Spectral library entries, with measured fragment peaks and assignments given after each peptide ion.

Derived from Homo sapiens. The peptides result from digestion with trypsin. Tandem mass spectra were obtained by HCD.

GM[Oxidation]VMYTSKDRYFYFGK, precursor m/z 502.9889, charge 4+
113.072 169
120.081 364 immonium F
124.040 980
129.103 618 y1-18
130.087 291 y1-17
136.076 675 immonium Y
141.066 390 b2-64
147.113 420 y1
155.118 462
169.134 156
171.150 277
186.124 117 y2-18
188.038 428
197.129 209
199.144 110
203.122 508
204.135 369 y2
205.064 428 b2
212.140 89
231.116 173
240.134 95 b3-64
246.182 635
267.116 251
283.145 164
304.133 92 b3
312.156 183
314.174 100
335.208 132
351.203 375 y3
371.176 100 b4-64
399.189 173
416.696 125
464.250 146
472.737 102
472.984 173
473.238 999
482.488 101
482.736 143
486.990 533 precursor-64^4
487.240 479 precursor-64^4 isotope
514.269 177 y4
523.251 127
525.593 142 y12^3
534.239 115 b5-64
548.267 218 y8^2
569.273 198 y13^3
577.340 130
587.206 114
602.300 101 y14^3
612.314 189 y9^2
634.322 196
655.831 452 y10^2
661.339 88 y5
700.296 248
706.356 539 y11^2
749.346 233
778.886 150 y12-18^2
779.376 137 y12-17^2
787.887 925 y12^2
805.445 556
806.459 249
832.386 578
853.407 320 y13^2
1061.507 124
ID confidence: 0.99

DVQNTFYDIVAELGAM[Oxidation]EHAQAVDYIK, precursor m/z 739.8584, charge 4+
120.080 486 immonium F
129.102 381 y1-18
130.086 363 y1-17
136.075 906 immonium Y
143.117 163 internal VA-28
147.112 719 y1
171.112 346 internal VA
173.091 182 internal AE-28
173.128 134
175.118 132
177.102 201
185.164 132
187.107 999 a2
201.086 510 internal AE
201.123 209
215.102 392 b2
215.138 176
227.102 132
232.140 205
243.108 198 internal QN
260.196 449 y2
279.096 372 internal YD
300.154 243 internal VAE
343.160 295 b3
423.258 478 y3
426.164 227 internal FYD
457.204 154 b4
474.196 133
522.775 162 y9^2
538.285 391 y4
540.238 286 b5-18
542.279 194
558.249 472 b5
637.357 166 y5
641.253 144
643.327 320
660.814 151 y11^2
664.332 132 y12-64^2
668.395 183
687.307 300 b6-18
692.843 479 y13-64^2
696.331 208 y12^2
705.318 241 b6
708.390 216 y6
722.369 200
724.842 814 y13^2
749.386 207 y14-64^2
769.311 193
781.383 473 y14^2
836.450 158 y7
845.903 156 y15^2
849.424 279 y16-64^2
868.379 143 b7
881.423 435 y16^2
907.485 421 y8
956.960 143
966.379 202 b8-17
983.405 335 b8
1026.425 251
1044.541 292 y9
1079.465 176 b9-17
1096.489 163 b9
1173.583 158 y10
1189.488 172
ID confidence: 0.99

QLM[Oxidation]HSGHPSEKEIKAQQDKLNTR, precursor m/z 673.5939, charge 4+
129.102 384
169.060 211
175.118 251 y1
186.087 777
196.144 144
197.128 218
214.154 339 a2
267.108 142
285.155 172
381.177 340
381.667 190
390.206 171 y3
406.202 211
414.175 306
503.291 348 y4
531.741 372
537.286 215 y9^2
543.261 440
549.278 159 b5-64
581.275 331
601.334 294 y10^2
623.334 244
623.661 214
629.006 965 y16^3
631.384 440 y5
641.815 298
648.837 218
649.084 316
649.334 226
653.090 247
653.339 805
653.588 619
656.346 258
657.876 194 y11^2
664.836 275
665.082 280
669.089 307 precursor-18^4
669.338 820 precursor-17^4
669.588 999 precursor-17^4 isotope
684.354 194 internal PSEKEI
698.330 150
722.397 230 y12^2
722.709 254 y19^3
726.325 144
739.378 281
746.411 353 y6
762.334 200
768.398 203 y20^3
786.443 306 y13^2
789.338 172 b7-18
790.328 293 b7-17
796.075 195
803.377 324
838.449 252
850.963 243 y14^2
874.470 340 y7
894.479 330 y15^2
902.445 219
943.006 610 y16^2
998.477 439
1002.528 227 y8
1062.475 354
1073.565 311 y9
1097.542 181
ID confidence: 0.99